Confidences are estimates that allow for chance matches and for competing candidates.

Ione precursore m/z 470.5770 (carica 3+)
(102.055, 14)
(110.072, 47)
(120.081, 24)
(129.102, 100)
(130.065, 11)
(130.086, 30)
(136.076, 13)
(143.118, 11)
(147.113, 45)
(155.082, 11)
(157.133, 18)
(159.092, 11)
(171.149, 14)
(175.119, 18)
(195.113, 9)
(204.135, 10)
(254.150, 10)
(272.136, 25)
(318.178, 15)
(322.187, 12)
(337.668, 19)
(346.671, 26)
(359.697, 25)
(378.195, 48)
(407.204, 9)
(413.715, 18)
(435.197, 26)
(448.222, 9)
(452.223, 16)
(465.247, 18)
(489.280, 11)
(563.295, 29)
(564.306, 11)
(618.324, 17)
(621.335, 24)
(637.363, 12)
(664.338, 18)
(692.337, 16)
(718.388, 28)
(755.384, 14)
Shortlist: {"RDYKEPGVFNGK": 0.99}
Molecular formula: C63H96N18O19; Theoretical neutral mass: 1408.7099 Da; Mass error: -0.5 ppm; Protein match: Flavin-containing monooxygenase 3 (FMO3, P31513); Position in protein: 174-185; Taxon: Homo sapiens; Precursor neutral mass: 1408.709 Da; Stretches of unproven order: R1-D2
Fragment ions: 147.113: y1, 204.135: y2, 318.178: y3, 465.247: y4, 564.306: y5, 621.335: y6, 718.388: y7, 359.697: y7++, 272.136: b2, 435.197: b3, 563.295: b4, 692.337: b5, 346.671: b5++, 129.102: y1-H2O, 130.086: y1-NH3, 448.222: y4-NH3, 337.668: b5-H2O++, 407.204: a3, 664.338: a5, 155.082: PG internal, 254.150: PGV internal, 102.055: imm E, 120.081: imm F, 136.076: imm Y

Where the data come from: Sample species: Homo sapiens. Sample conditions: material: liver tissue; method: LC-MS/MS, Q Exactive HF. Peptides were fragmented with HCD.